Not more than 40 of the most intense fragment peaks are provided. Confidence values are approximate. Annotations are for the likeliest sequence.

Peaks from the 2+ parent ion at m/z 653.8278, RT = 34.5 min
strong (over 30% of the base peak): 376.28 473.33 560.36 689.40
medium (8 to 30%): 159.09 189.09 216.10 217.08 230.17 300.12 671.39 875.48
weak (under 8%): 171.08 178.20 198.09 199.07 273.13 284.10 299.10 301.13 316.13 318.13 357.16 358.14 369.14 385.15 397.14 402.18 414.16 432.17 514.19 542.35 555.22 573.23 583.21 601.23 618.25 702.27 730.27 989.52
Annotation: 159.09 (immonium W) | 189.09 (a2) | 198.09 (int(TN-H2O)) | 199.07 (b2-H2O) | 216.10 (int(TN)) | 217.08 (b2) | 230.17 (cleaved tag) | 273.13 (int(NW-CO)) | 300.12 (b3-H2O) | 301.13 (int(NW)) | 316.13 (int(WE)) | 318.13 (b3) | 376.28 (y1) | 402.18 (int(TNW)) | 414.16 (b4-H2O) | 432.17 (b4) | 473.33 (y2) | 542.35 (y3-H2O) | 560.36 (y3) | 601.23 (b5-NH3) | 618.25 (b5) | 671.39 (y4-H2O) | 689.40 (y4) | 730.27 (b6-NH3) | 875.48 (y5) | 989.52 (y6)
Best match: SETNWESPK(tmt), very strong
Molecular formula: C54[13C]4H88N13[15N]O20 | Calculated mass: 1305.6404 Da | Explained intensity: 90% | Bond coverage: 7 of 8 | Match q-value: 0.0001 | Protein match: Protein LYRIC (Mtdh, Q80WJ7) | Residues: 559-567 | Taxon: Mus musculus | Precursor neutral mass: 1305.641 Da

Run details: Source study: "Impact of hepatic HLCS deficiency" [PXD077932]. Sample organism: Mus musculus. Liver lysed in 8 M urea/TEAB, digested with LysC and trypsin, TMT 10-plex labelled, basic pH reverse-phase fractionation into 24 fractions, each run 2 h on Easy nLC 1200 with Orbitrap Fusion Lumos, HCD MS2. Experimental condition: run type: fraction series; material: liver; genotype: Hlcs floxed; time: 24 h fasted; tmt mix: eGFP-injected control and iCre-injected Hlcs liver knockout; fraction: 6. The peptides come from proteins digested with trypsin. The spectra come from Orbitrap Fusion Lumos, and fragmentation was by HCD.